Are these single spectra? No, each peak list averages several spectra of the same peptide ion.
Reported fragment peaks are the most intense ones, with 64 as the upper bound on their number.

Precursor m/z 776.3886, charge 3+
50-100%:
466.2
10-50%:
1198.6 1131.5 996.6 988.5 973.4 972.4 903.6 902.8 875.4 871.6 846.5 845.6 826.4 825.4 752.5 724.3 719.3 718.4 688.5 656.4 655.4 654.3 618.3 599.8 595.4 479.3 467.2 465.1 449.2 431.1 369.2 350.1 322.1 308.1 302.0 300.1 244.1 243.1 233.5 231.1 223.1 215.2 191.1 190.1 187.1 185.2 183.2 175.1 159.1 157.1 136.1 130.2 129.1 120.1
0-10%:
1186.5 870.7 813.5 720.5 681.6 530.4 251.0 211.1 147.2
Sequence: ALDNGTVSQAALDVFTEEPPPR [99%]
PTMs: none | Calculated monoisotopic mass: 2326.1441 Da | Share of listed intensity explained: 33% | Cleavages seen: 10 of 21 | Order taken from the database: A1-L2, N4-L12, D13-V14
Fragment matches:
175.1 → y1
369.2 → y3
466.2 → y4
595.4 → y5
724.3 → y6
825.4 → y7
972.4 → y8
1186.5 → y10
185.2 → b2
300.1 → b3
449.2 → y4-NH3
654.3 → b7-NH3
157.1 → a2 or y1-H2O
120.1 → imm F
467.2 → y4 13C
655.4 → b7-NH3 13C
826.4 → y7 13C
973.4 → y8 13C

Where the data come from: Organism of origin: Zea mays. Dissociation method: HCD. MS2 resolution: low (0.5 m/z tolerance).